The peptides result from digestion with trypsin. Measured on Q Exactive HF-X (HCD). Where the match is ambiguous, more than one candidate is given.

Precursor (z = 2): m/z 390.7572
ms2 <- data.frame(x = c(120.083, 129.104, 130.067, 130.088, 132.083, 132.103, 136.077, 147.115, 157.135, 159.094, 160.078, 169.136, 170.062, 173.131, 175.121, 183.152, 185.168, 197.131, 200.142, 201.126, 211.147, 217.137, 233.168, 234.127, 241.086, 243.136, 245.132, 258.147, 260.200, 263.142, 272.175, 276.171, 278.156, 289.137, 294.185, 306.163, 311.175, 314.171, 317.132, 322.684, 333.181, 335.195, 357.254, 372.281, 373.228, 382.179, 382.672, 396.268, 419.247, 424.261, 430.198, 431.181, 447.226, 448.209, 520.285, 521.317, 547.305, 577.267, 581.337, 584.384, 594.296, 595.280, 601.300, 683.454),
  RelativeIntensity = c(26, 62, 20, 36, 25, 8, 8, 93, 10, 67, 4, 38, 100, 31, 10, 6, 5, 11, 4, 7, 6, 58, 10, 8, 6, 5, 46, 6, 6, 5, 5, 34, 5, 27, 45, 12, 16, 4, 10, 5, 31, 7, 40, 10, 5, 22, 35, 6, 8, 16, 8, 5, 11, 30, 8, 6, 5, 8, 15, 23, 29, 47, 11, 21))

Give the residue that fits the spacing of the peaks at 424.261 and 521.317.
The residue mass of proline (P) is 97.053, which matches the gap of 97.056.

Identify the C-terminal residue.
The residue is lysine (K).

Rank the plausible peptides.
1. PVNIPIK 99%

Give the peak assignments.
y1+	147.115
y1-H2O+	129.104
y3+	357.254
a2+	169.136
y1-NH3+	130.088
y5+	584.384
y6+	683.454
b4+	424.261
b3+	311.175
b2+	197.131
y2+	260.200
a4+	396.268
b5+	521.317

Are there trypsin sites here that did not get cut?
No missed sites.

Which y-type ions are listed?
y1, y2, y3, y5 and y6.

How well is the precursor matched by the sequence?
Theoretical m/z 390.7525; mass error +11.9 ppm.

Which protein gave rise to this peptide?
UDP-glucose 4-epimerase (galE, A0AB35G1G7, Leuconostoc gelidum), residues 124 to 130 (other genes whose proteins hold it: 2).